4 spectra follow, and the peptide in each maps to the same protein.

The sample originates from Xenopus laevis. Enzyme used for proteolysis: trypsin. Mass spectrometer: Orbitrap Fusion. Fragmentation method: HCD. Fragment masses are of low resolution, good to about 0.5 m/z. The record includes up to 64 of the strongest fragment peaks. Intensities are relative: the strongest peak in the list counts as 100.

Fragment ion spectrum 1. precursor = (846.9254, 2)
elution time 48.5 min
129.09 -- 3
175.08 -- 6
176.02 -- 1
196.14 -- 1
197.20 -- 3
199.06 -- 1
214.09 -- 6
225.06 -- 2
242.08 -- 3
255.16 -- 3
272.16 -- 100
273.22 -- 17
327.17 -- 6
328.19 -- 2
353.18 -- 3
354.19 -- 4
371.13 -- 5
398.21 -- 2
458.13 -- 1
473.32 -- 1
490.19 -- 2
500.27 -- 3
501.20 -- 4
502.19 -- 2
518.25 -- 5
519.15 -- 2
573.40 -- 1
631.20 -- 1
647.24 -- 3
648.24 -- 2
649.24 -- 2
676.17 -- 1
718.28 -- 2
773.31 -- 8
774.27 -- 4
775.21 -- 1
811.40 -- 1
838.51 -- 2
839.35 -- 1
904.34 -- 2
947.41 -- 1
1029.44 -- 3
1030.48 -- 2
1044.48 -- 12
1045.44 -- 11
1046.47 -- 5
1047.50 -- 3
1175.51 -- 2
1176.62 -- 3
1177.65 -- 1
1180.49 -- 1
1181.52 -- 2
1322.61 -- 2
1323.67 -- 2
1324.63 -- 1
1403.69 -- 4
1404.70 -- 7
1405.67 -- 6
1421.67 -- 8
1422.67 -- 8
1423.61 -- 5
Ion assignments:
y1+	175.08
y2+	272.16
y5+	647.24
y9+	1044.48
b2+	242.08
b3+	371.13
b4+	518.25
b5+	649.24
b9+	1046.47
b12+	1421.67
y2-NH3+	255.16
b2-NH3+	225.06
b3-H2O+	353.18
b3-NH3+	354.19
b4-H2O+	500.27
b4-NH3+	501.20
b5-H2O+	631.20
b9-NH3+	1029.44
b12-H2O+	1403.69
b12-NH3+	1404.70
a2+	214.09
b4+ iso1	519.15
y5+ iso1	648.24
b9-NH3+ iso1	1030.48
b9+ iso1	1047.50
b12-NH3+ iso1	1405.67
b12+ iso1	1422.67
Call: QIEFMPTKAPYDPR (confidence 99%)

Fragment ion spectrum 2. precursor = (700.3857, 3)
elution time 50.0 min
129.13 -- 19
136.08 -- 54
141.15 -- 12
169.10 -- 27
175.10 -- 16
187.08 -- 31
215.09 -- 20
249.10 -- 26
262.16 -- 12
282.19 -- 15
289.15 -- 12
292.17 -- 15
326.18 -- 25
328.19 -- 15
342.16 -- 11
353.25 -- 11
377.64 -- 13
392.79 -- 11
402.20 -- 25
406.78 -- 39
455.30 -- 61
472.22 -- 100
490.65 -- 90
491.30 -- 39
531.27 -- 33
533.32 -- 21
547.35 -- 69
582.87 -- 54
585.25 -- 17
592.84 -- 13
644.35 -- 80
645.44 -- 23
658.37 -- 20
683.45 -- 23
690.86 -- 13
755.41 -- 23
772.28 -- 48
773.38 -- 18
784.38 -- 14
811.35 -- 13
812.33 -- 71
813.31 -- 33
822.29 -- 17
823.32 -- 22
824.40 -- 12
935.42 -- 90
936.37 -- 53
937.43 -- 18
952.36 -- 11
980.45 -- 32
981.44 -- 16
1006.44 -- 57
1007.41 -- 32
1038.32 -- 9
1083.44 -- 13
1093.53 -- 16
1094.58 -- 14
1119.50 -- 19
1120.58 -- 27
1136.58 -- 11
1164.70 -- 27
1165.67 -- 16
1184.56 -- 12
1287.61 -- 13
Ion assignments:
y1+	175.10
y2+	289.15
y3+	402.20
y4+	531.27
y5+	644.35
y6+	772.28
y7+	935.42
y8+	1006.44
y9+	1119.50
y11+	1287.61
b5+	683.45
b5++	342.16
b6+	812.33
b6++	406.78
b7++	455.30
b8+	980.45
b8++	490.65
b9+	1093.53
b9++	547.35
b10+	1164.70
b10++	582.87
y6-NH3+	755.41
a2+	249.10
a6+	784.38
imm(Y)	136.08
y5+ iso1	645.44
y6+ iso1	773.38
b6+ iso1	813.31
y7+ iso1	936.37
b8+ iso1	981.44
y8+ iso1	1007.41
b10+ iso1	1165.67
Call: IYRHLEPALAYQLELNR (confidence 99%)

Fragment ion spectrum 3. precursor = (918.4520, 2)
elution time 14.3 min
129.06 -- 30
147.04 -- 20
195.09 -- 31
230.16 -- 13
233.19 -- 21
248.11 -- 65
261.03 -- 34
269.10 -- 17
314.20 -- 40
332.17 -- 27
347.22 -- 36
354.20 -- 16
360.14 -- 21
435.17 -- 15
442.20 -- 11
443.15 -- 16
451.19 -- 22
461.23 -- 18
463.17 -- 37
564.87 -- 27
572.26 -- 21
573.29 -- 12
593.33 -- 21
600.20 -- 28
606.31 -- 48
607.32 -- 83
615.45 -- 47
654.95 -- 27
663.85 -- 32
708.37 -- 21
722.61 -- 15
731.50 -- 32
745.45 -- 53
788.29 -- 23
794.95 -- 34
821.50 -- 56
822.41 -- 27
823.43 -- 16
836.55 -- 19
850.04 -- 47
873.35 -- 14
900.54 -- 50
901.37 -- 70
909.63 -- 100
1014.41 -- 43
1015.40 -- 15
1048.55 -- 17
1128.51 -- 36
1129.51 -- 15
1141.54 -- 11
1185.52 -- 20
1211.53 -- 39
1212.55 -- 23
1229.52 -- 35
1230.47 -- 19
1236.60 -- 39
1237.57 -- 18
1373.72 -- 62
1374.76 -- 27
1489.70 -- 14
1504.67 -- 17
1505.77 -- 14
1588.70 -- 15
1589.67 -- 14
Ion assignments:
y1+	147.04
y2+	248.11
y3+	347.22
y5+	607.32
y6+	708.37
y7+	822.41
y9+	1048.55
y11+	1236.60
y12+	1373.72
y13+	1504.67
y14++	821.50
y15++	850.04
b2+	195.09
b3+	332.17
b4+	463.17
b5+	600.20
b7+	788.29
b8+	901.37
b8++	451.19
b9+	1014.41
b10+	1128.51
b10++	564.87
b11+	1229.52
b11++	615.45
b12++	663.85
b13+	1489.70
b13++	745.45
b14+	1588.70
b14++	794.95
y1-H2O+	129.06
y2-H2O+	230.16
b3-H2O+	314.20
b11-H2O+	1211.53
a4+	435.17
a5+	572.26
a8+	873.35
precursor-H2O++	909.63
y7+ iso1	823.43
b9+ iso1	1015.40
b10+ iso1	1129.51
b11+ iso1	1230.47
y11+ iso1	1237.57
y12+ iso1	1374.76
y13+ iso1	1505.77
b14+ iso1	1589.67
Call: HGHMHGMLINTPYVTK (confidence 99%)

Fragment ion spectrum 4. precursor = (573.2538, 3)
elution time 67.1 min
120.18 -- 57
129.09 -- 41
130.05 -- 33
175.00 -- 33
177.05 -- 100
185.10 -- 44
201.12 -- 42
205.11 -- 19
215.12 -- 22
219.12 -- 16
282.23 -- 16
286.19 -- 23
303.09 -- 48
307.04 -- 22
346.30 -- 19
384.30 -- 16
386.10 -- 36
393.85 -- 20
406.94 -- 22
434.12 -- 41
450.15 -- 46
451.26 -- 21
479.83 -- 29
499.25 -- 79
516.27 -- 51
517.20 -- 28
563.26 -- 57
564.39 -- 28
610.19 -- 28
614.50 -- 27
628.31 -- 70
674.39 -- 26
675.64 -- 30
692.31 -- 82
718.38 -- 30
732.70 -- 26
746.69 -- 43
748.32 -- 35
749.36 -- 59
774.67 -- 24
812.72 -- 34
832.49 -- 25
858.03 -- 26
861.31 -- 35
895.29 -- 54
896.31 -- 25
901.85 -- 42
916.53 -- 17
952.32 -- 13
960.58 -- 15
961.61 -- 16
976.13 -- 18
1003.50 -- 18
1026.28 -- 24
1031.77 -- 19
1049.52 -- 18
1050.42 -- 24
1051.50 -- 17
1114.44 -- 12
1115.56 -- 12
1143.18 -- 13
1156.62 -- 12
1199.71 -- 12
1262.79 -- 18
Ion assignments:
y1+	175.00
y2+	303.09
y3+	450.15
y4+	563.26
y4++	282.23
y5+	692.31
y9+	1114.44
b2+	205.11
b7+	748.32
b8+	895.29
b9+	1026.28
y2-NH3+	286.19
a2+	177.05
imm(F)	120.18
y4+ iso1	564.39
b8+ iso1	896.31
Call: GFFDHGSFMEIM(+15.99)QR (confidence 99%)

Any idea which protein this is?
acetyl-CoA carboxylase (LOC108715603, A0A1L8HZX3).